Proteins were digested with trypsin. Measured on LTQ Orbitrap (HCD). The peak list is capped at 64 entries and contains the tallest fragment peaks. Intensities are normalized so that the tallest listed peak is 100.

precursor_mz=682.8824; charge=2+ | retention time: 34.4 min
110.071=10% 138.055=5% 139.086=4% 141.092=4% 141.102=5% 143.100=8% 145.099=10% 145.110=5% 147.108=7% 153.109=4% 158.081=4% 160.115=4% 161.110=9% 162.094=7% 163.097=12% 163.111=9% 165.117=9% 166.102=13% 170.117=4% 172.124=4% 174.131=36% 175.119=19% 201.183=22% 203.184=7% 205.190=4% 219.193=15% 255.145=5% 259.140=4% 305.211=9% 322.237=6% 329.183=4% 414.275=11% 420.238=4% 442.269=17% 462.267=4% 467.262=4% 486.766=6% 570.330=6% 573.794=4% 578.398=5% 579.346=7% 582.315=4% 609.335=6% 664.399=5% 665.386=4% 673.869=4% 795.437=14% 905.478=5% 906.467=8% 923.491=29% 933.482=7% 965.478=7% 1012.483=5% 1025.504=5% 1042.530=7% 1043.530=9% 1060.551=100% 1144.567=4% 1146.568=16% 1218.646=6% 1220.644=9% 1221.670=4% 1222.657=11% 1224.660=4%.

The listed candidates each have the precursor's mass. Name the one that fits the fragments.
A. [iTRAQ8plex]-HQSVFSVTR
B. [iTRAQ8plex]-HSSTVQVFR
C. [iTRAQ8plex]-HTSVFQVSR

A, i.e. [iTRAQ8plex]-HQSVFSVTR. Matched b and y ion counts: 7 for A, 3 for B and 3 for C.

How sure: confident
Fragment assignments: Imm-H (110.07) | y(1) (175.12) | y(2)-NH3 (259.14) | intact tag (305.21) | a(1) (414.28) | b(1) (442.27) | y(4) (462.27) | b(6)-H2O 2+ (486.77) | b(2) (570.33) | y(5) (609.34) | y(7) (795.44) | y(8)-H2O (905.48) | y(8)-NH3 (906.47) | y(8) (923.49)